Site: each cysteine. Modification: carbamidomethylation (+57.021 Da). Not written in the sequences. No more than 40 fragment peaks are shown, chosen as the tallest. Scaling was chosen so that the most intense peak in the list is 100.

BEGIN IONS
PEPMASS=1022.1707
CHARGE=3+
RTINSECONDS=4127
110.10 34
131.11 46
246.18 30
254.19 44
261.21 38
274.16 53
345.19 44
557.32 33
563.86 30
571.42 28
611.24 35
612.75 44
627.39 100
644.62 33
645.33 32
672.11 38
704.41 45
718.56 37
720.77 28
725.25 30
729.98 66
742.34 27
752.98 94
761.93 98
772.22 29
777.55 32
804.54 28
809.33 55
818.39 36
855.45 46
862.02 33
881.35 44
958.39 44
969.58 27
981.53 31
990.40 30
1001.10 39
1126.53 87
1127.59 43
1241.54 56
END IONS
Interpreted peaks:
261.21: y2 +NK
131.11: y2++
627.39: y5 +RPL
742.34: y6 +D
855.45: y7 +L
1126.53: y10 +GTL
563.86: y10++
1241.54: y11 +N[Deamidated]
772.22: y14++ +IST
274.16: b2 +LC
345.19: b3 +A
611.24: b5 +EH
725.25: b6 +N
881.35: b7 +R
571.42: b9++ +PY
718.56: b11++ +M[Oxidation]F
761.93: b12++ +S
818.39: b13++ +I
862.02: b14++ +S
990.40: b17-NH3++
246.18: a2
110.10: immonium H
1127.59: y10 isotope
Assignment: LCAEHNRPYM[Oxidation]FSISTN[Deamidated]GTLLDRPLNK
Match probability: 95%
Modified residues: oxidation on M10 and deamidation on N16 | Elemental formula: C132H210N38O42S2 | Monoisotopic mass: 3063.4906 Da | Error: -0.1 ppm | Matched intensity: 59% | Bonds covered: 16 of 25 | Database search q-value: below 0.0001 | Taxon: Salmonella phage | Order not fixed by the main ion series: L1-C2, E4-H5, P8-Y9, M10-F11, G17-L19, R22-L24, N25-K26

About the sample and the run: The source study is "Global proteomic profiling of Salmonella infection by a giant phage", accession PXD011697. Organism: Salmonella phage SPN3US. Experimental condition: material: cells; medium: M9CA medium with glucose. Cleavage enzyme: trypsin. Acquisition instrument: Orbitrap Fusion Lumos. MS2 resolution: low (0.5 m/z tolerance).